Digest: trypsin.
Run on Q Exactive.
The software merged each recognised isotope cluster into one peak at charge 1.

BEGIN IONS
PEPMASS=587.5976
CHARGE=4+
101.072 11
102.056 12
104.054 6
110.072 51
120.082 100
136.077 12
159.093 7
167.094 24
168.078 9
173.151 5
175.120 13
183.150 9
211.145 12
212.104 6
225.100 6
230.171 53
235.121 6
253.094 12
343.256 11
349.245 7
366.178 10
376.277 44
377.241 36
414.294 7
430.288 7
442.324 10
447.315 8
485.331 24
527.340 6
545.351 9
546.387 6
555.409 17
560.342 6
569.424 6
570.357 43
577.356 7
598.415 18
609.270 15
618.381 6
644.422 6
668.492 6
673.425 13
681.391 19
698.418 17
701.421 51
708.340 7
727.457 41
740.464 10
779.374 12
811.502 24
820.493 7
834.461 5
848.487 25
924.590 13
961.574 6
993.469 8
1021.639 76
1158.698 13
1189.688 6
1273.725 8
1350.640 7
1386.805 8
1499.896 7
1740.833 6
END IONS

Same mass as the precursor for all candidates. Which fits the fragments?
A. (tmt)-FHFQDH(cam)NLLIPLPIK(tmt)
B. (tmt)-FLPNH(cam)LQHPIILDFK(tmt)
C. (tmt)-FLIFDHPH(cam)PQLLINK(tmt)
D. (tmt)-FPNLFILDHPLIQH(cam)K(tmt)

D ((tmt)-FPNLFILDHPLIQH(cam)K(tmt)).

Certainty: 0.90
Annotated peaks:
376.277 → y1
570.357 → y2
698.418 → y3
811.502 → y4
924.590 → y5
1021.639 → y6
1158.698 → y7
1273.725 → y8
1386.805 → y9
1499.896 → y10
377.241 → b1
701.421 → b4
848.487 → b5
961.574 → b6
1189.688 → b8
681.391 → y3-NH3
349.245 → a1
560.342 → a3
673.425 → a4
820.493 → a5
183.150 → int(PL-CO)
211.145 → int(PL)
212.104 → int(PN)
225.100 → int(DH-CO)
235.121 → int(HP)
253.094 → int(DH)
366.178 → int(LDH)
101.072 → imm. Q
110.072 → imm. H
120.082 → imm. F
230.171 → intact tag